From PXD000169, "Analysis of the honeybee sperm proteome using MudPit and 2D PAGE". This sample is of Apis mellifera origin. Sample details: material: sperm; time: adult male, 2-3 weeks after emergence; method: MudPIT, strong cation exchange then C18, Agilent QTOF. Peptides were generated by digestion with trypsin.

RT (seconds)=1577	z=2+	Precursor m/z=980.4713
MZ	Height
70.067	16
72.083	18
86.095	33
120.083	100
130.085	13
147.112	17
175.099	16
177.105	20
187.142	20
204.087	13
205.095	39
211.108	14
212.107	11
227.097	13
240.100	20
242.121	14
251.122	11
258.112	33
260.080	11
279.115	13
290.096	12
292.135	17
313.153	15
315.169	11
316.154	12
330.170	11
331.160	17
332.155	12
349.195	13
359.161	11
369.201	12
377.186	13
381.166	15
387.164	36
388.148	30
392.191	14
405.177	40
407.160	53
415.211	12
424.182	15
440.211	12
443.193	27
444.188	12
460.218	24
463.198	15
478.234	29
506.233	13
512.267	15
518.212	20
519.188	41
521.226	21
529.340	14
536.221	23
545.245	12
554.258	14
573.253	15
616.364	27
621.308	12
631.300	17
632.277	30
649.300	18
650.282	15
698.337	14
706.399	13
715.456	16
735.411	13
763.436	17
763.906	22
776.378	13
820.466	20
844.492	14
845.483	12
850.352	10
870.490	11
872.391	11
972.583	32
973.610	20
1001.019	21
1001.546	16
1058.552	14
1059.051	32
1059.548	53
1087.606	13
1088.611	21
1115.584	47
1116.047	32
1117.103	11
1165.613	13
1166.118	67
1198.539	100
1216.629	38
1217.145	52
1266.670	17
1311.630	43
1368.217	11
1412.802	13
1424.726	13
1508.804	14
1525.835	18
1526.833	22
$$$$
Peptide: QEFMILPTGASSFSDAMK - 0.90
PTMs: none; Chemical formula: C86H134N20O28S2; Calculated monoisotopic mass: 1958.9118 Da; Cleavages seen: 9 of 17; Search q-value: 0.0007; Protein: Enolase (LOC552678, A0A7M7SRI2); Position in protein: 167-184; Protein's organism: Apis mellifera; Termini: one end was not made by the enzyme; Order not shown by the fragments: Q1-E2, P7-A10, F13-D15, A16-M17
Ions assigned: immonium P 70.067, immonium L/I 86.095, immonium F 120.083, y1-17 130.085, y1 147.112, b2-18 240.100, b2 258.112, y3-17 332.155, y3 349.195, a3 377.186, b3-18 387.164, b3-17 388.148, b3 405.177, y9-18(2+) 463.198, b4-18 518.212, b4-17 519.188, b4 536.221, a5 621.308, b5-18 631.300, b5-17 632.277, b5 649.300, y6 698.337, y8 872.391, y12 1198.539, y13 1311.630, y14 1424.726